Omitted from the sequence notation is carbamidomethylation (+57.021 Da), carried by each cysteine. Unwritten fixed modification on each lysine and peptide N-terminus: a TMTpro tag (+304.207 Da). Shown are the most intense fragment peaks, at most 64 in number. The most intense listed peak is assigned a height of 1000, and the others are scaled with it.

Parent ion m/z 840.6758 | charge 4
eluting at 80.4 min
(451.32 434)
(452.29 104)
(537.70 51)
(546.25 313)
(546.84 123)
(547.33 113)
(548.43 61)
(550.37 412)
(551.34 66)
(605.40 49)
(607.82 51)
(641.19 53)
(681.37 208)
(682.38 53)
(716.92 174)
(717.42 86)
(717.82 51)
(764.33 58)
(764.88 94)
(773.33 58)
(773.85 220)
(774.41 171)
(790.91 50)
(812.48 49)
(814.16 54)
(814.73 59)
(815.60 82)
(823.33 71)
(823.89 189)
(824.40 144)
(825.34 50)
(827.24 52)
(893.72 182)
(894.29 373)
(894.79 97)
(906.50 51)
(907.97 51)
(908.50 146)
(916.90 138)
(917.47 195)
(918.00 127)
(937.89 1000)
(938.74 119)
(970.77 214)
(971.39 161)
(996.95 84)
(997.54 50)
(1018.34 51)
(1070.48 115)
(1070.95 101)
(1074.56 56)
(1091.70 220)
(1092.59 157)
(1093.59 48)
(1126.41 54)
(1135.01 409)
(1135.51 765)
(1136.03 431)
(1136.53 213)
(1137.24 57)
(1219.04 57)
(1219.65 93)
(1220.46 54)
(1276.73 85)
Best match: AYHEQLSVAEITN[Deamidated]ACFEPANQMVK (good)
PTMs: deamidation on N13; Molecular formula: C135[13C]14H233N33[15N]4O46S2; Monoisotopic mass: 3358.6823 Da; Error: -2.4 ppm; Intensity explained: 37%
Fragment ions:
(451.32 434) [y1]
(452.29 104) [y1 isotope]
(537.70 51) [n/a]
(546.25 313) [y7^2+]
(546.84 123) [n/a]
(547.33 113) [n/a]
(548.43 61) [n/a]
(550.37 412) [y2]
(551.34 66) [y2 isotope]
(605.40 49) [n/a]
(607.82 51) [n/a]
(641.19 53) [n/a]
(681.37 208) [y3]
(682.38 53) [y3 isotope]
(716.92 174) [b10^2+]
(717.42 86) [n/a]
(717.82 51) [n/a]
(764.33 58) [n/a]
(764.88 94) [n/a]
(773.33 58) [n/a]
(773.85 220) [n/a]
(774.41 171) [n/a]
(790.91 50) [n/a]
(812.48 49) [n/a]
(814.16 54) [n/a]
(814.73 59) [n/a]
(815.60 82) [n/a]
(823.33 71) [n/a]
(823.89 189) [b12^2+]
(824.40 144) [n/a]
(825.34 50) [n/a]
(827.24 52) [n/a]
(893.72 182) [n/a]
(894.29 373) [n/a]
(894.79 97) [n/a]
(906.50 51) [y5-NH3]
(907.97 51) [n/a]
(908.50 146) [n/a]
(916.90 138) [b14^2+]
(917.47 195) [n/a]
(918.00 127) [n/a]
(937.89 1000) [n/a]
(938.74 119) [n/a]
(970.77 214) [n/a]
(971.39 161) [n/a]
(996.95 84) [b15^2+]
(997.54 50) [n/a]
(1018.34 51) [n/a]
(1070.48 115) [b16^2+]
(1070.95 101) [n/a]
(1074.56 56) [y7-NH3]
(1091.70 220) [y7]
(1092.59 157) [y7 isotope]
(1093.59 48) [n/a]
(1126.41 54) [n/a]
(1135.01 409) [n/a]
(1135.51 765) [b17^2+]
(1136.03 431) [n/a]
(1136.53 213) [n/a]
(1137.24 57) [n/a]
(1219.04 57) [b19^2+]
(1219.65 93) [n/a]
(1220.46 54) [n/a]
(1276.73 85) [n/a]

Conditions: Source species: Homo sapiens. The study examines changes in RNA-binding proteins in malignant pleural mesothelioma using orthogonal organic phase separation (OOPS). Interfaces (RNA-bound proteins) and inputs (total proteome) of three patient-derived mesothelioma cell lines and healthy primary control cells grown under standard conditions were TMT-multiplexed and analysed, with each deposited result covering all cell lines. Recorded for this sample: material: cultured cells; mixed conditions: mesothelioma patient-derived cell lines 7T, 8T, 13T and healthy primary control cells. Proteins were cut into peptides with trypsin. Acquisition details: instrument Orbitrap Fusion Lumos, fragmentation CID. Fragment masses are of low resolution, good to about 0.5 m/z.